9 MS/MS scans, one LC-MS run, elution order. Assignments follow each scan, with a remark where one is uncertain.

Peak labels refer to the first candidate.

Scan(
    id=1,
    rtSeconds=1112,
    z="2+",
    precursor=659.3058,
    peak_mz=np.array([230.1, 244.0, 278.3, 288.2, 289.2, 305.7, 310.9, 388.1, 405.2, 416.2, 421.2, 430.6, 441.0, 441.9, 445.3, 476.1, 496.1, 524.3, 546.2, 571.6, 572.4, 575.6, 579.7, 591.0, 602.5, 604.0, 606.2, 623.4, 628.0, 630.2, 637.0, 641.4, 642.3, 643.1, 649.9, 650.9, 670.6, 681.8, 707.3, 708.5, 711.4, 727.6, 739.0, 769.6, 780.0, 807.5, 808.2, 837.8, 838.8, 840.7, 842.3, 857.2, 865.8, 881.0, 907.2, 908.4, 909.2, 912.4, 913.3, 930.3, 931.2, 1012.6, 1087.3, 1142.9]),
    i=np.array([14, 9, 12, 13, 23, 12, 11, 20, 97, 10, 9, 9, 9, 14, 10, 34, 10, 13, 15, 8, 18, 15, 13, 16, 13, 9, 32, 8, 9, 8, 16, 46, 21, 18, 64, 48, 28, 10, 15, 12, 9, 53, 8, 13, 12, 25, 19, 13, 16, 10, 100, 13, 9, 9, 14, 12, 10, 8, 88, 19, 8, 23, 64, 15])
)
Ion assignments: 289.2 y2, 388.1 y3, 727.6 y7, 842.3 y8, 913.3 y9, 1012.6 y10, 572.4 y11++, 405.2 b3, 476.1 b4, 591.0 b5, 930.3 b9, 630.2 b6-H2O, 912.4 b9-H2O, 649.9 precursor-H2O++, 931.2 b9 13C
Ranked matches:
1) C(pam)MVAN(deam)GPGQVNR 0.99
Matched intensity: 43%; Cleavages seen: 7 of 11; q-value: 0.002; Species: Eubacterium maltosivorans; Neutral mass: 1316.597 Da

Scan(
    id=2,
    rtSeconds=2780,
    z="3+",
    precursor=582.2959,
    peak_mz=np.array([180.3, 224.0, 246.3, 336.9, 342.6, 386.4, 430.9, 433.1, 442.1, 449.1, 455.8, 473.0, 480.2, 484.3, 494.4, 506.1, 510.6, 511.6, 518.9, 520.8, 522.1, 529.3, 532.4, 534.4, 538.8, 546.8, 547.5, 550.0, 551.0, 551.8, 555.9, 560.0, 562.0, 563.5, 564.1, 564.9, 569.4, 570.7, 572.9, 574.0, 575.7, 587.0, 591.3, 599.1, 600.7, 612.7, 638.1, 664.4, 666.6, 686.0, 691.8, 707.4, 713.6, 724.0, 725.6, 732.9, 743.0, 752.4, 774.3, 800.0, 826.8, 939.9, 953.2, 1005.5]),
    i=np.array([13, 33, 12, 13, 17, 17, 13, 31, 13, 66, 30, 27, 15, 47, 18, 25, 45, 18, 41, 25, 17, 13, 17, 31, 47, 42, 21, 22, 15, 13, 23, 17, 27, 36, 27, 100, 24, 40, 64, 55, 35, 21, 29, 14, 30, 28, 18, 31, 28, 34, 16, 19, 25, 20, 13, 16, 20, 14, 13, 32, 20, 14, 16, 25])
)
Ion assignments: 774.3 b7, 686.0 b12++, 743.0 b13++, 484.3 y4-H2O
Ranked matches:
1) QVMSNLTEQNPQNIK via the M+1 peak 0.50
Neutral mass: 1743.866 Da (M+1 peak)

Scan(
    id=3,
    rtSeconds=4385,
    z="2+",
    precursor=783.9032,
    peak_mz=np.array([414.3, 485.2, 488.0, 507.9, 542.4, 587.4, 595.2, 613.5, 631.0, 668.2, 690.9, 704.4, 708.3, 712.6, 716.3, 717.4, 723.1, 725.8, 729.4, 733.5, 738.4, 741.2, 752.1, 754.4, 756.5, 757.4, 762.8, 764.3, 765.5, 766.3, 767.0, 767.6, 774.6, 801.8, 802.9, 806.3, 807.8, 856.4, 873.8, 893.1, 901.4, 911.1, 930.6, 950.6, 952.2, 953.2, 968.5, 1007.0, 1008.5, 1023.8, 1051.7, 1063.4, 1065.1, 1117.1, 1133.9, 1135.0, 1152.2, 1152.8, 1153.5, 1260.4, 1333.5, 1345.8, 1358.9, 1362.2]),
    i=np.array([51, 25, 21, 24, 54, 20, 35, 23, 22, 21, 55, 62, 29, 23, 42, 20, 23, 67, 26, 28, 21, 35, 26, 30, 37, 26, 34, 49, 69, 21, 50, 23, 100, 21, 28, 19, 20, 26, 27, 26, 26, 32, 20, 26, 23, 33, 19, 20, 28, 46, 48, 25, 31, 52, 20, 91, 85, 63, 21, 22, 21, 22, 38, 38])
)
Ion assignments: 414.3 y4, 485.2 y5, 542.4 y6, 754.4 y8, 901.4 y9, 595.2 y11++, 1260.4 y12, 631.0 y12++, 704.4 y13++, 911.1 b8, 1152.2 b11, 893.1 b8-H2O, 1063.4 b10-H2O, 774.6 precursor-H2O++
Ranked matches:
1) ASFAC(pam)NM(ox)VLGAPIGK via the M+1 peak 0.99
Matched intensity: 27%; Cleavages seen: 9 of 14; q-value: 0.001; Species: Eubacterium maltosivorans; Neutral mass: 1565.792 Da (M+1 peak)

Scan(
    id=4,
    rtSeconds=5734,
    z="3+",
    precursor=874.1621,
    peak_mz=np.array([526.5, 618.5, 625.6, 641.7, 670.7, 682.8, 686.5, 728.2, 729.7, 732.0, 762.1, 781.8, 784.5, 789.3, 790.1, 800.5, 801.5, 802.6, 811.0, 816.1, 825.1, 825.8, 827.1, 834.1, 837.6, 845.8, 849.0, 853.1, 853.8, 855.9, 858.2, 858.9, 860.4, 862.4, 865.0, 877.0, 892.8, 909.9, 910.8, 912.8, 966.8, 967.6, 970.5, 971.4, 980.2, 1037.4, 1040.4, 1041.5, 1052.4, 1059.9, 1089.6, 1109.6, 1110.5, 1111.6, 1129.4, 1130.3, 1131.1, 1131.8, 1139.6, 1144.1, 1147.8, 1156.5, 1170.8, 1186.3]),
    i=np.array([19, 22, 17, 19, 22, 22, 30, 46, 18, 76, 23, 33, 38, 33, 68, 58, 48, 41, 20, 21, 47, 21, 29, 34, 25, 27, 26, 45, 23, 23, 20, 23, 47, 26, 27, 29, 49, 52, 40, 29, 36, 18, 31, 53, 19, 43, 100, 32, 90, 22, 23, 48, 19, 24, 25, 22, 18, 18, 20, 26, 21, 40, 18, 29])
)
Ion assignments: 728.2 y8, 1052.4 y12, 784.5 b17++, 1109.6 b13 or b25++
Ranked matches:
1) IGKGAVVAAGSVVTEDIPAGVVVAGSPAK via the M+1 peak 0.65
Neutral mass: 2619.464 Da (M+1 peak)

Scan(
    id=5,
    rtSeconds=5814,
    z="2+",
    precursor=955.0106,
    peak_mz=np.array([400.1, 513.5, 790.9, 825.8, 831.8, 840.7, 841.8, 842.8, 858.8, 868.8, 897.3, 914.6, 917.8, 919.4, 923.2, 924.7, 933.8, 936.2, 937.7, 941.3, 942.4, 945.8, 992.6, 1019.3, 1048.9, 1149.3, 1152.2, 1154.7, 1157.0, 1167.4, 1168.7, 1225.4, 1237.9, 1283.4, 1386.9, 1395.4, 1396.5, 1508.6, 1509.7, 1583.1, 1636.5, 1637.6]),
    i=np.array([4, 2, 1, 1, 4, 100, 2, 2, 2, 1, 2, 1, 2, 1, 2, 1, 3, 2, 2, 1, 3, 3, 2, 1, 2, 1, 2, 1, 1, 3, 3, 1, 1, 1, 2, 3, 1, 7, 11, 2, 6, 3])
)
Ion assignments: 400.1 y3, 840.7 y15++, 1167.4 b11, 1395.4 b13, 1508.6 b14, 1636.5 b15, 1396.5 b13 13C, 1637.6 b15 13C
Ranked matches:
1) DIPPVTDTQSLDIIQPR via the M+1 peak 0.98
Matched intensity: 65%; Cleavages seen: 5 of 16; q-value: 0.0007; Species: Eubacterium maltosivorans; Neutral mass: 1908.007 Da (M+1 peak)

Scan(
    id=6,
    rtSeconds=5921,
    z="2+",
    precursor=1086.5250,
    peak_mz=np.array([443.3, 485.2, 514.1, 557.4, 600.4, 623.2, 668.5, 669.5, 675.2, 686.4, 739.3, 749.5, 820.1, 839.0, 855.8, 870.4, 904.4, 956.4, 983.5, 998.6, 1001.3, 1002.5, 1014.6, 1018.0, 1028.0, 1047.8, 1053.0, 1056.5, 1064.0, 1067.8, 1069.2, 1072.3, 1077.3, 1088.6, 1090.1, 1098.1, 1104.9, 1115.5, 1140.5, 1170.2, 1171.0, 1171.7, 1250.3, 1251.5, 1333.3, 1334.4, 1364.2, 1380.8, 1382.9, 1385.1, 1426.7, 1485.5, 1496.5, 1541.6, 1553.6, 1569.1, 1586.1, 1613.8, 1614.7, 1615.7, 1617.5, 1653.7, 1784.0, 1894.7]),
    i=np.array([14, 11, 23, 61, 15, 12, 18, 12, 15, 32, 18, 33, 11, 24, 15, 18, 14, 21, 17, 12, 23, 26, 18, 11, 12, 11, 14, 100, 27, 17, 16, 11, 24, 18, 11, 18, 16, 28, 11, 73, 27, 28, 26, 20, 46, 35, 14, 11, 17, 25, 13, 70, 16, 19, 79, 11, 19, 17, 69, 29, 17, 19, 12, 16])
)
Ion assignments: 557.4 y5, 686.4 y6, 1056.5 y9, 1170.2 y10, 1333.3 y11, 1496.5 y12, 1553.6 y13, 675.2 b6, 1001.3 b8, 1115.5 b9, 1485.5 b12, 1614.7 b13, 443.3 y4-NH3, 600.4 b5-H2O, 983.5 b8-H2O, 1894.7 b16-NH3, 1077.3 precursor-H2O++, 1171.0 y10 13C, 1334.4 y11 13C, 1615.7 b13 13C
Ranked matches:
1) FIEEVGYYNPC(pam)VEPAELK via the M+1 peak 0.90
Matched intensity: 51%; Cleavages seen: 7 of 17; Species: Eubacterium maltosivorans; Neutral mass: 2171.035 Da (M+1 peak)

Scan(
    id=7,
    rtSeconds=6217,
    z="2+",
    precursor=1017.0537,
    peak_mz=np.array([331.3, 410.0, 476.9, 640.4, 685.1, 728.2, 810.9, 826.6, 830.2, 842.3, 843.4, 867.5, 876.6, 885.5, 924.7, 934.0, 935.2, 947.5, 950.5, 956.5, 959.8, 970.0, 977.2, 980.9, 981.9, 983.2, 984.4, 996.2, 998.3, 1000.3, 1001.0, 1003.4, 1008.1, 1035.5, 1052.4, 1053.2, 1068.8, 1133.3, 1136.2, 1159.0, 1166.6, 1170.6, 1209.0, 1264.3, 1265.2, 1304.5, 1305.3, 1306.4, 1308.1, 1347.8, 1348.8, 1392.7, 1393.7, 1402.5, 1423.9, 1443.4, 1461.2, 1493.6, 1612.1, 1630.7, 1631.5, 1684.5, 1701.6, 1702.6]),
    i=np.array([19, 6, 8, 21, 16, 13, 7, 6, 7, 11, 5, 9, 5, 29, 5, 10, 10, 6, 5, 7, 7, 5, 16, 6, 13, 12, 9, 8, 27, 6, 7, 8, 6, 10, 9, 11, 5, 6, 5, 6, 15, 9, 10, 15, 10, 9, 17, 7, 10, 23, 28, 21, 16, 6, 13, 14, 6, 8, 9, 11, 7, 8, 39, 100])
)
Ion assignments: 331.3 y3, 640.4 y6, 867.5 y8, 1347.8 y13, 885.5 y16++, 410.0 b3, 685.1 b5, 1052.4 b9, 1392.7 b12, 1701.6 b15, 876.6 y16-H2O++, 1035.5 b9-NH3, 1393.7 b12 13C
Ranked matches:
1) YVFM(ox)QPNGVLVQPLVPSK via the M+1 peak 0.90
2) YVFM(ox)QPN(deam)GVLVQPLVPSK 0.10
Matched intensity: 28%; Cleavages seen: 7 of 17; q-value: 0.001; Species: Eubacterium maltosivorans; Neutral mass: 2032.093 Da (M+1 peak)

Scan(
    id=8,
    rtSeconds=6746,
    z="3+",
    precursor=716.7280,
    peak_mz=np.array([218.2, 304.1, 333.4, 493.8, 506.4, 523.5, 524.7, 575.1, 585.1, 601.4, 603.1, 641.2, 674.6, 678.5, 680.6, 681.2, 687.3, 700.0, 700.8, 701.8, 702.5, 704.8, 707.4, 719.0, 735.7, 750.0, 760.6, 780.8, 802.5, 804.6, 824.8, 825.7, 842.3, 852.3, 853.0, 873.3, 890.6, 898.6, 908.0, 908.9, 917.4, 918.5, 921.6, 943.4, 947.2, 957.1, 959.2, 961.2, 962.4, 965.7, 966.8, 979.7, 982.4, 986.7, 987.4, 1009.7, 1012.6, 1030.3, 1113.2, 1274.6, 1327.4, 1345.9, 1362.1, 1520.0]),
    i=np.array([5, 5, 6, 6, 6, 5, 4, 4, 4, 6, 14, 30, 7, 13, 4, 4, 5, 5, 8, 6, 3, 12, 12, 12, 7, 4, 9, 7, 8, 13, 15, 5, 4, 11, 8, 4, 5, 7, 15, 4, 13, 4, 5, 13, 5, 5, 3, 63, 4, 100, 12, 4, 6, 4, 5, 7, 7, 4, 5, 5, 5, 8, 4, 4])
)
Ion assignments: 218.2 y2, 333.4 y3, 674.6 y6, 802.5 y7, 986.7 y9, 603.1 y11++, 1520.0 y14, 760.6 y14++, 824.8 y15++, 917.4 y17++, 961.2 y18++, 641.2 y18+++, 943.4 b9, 1345.9 b13, 908.0 b17++, 965.7 b18++, 1012.6 b10-H2O
Ranked matches:
1) LLSGKEVSESMLAKVLEDAK via the M+1 peak 0.99
Matched intensity: 53%; Cleavages seen: 10 of 19; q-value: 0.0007; Species: Eubacterium maltosivorans; Neutral mass: 2147.162 Da (M+1 peak)

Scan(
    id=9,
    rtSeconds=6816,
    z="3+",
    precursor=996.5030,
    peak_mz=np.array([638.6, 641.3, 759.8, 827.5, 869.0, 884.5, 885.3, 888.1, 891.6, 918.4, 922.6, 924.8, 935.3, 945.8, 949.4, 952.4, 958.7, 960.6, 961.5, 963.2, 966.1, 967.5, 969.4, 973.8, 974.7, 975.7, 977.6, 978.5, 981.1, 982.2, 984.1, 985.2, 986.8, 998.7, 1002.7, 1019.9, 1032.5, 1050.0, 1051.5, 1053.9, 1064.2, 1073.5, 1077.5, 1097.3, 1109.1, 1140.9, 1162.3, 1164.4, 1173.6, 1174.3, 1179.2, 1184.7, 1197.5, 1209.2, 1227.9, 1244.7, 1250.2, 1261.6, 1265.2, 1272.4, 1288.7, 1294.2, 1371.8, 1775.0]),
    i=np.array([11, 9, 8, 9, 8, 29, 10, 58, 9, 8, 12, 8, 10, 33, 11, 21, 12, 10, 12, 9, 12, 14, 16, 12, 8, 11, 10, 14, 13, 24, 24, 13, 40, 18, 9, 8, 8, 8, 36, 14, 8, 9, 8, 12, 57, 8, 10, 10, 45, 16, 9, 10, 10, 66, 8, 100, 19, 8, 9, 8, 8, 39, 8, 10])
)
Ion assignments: 978.5 y8, 1261.6 y11, 888.1 y16++, 945.8 y17++, 1051.5 y19++, 1109.1 y20++, 1173.6 y21++, 1209.2 y22++, 1244.7 y23++, 1294.2 y24++, 924.8 y26+++, 641.3 b7, 1097.3 b11, 969.4 b19++, 1032.5 y9-NH3, 1162.3 y10 or b23++
Ranked matches:
1) ITGQVAAEDVIDPETGEVLAEEGQIFKK via the M+1 peak 0.90
Matched intensity: 47%; Cleavages seen: 12 of 27; Species: Eubacterium maltosivorans; Neutral mass: 2986.487 Da (M+1 peak)

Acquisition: Biological source: Eubacterium maltosivorans. Eubacterium maltosivorans, a human intestinal acetogen, was grown on lactate plus acetate, on H2/CO2, or on glucose to find proteins involved in lactate use and in the Wood-Ljungdahl pathway. Cell proteomes from each growth condition (three biological replicates each) were compared. Cells harvested at late exponential phase; in-stage-tip preparation with DTT reduction, acrylamide alkylation, on-tip trypsin digestion on C18 membranes; nanoLC-MS/MS on an LTQ-Orbitrap XL. Experimental condition: material: cells; time: late exponential phase. enzyme=trypsin. Ion dissociation was performed by CID. Low-resolution MS/MS; allow 0.5 m/z on fragment masses.